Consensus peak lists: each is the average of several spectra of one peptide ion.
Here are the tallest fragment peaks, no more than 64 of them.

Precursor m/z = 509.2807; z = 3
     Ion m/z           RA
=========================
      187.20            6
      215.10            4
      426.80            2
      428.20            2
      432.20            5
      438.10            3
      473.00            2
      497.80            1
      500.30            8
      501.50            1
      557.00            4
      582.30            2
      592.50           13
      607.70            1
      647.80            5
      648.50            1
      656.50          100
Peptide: TIQALFNRPYFR
Estimated confidence: 99%
Mods: none
Formula: C72H108N20O17
Calculated monoisotopic mass: 1524.8201 Da
Share of listed intensity explained: 88%
Taxon: Schizosaccharomyces pombe
Order not fixed by the main ion series: T1-I2, F6-R8, P9-R12
Explained peaks: {"187.20": "a2", "215.10": "b2", "438.10": "y10(3+)", "473.00": "b8(2+)", "500.30": "y7(2+)", "557.00": "y8(2+)", "592.50": "y9(2+)", "656.50": "y10(2+)"}

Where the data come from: The sample material stems from Schizosaccharomyces pombe. Fragmented using CID. Fragments were measured at unit resolution, so match them within 0.5 m/z.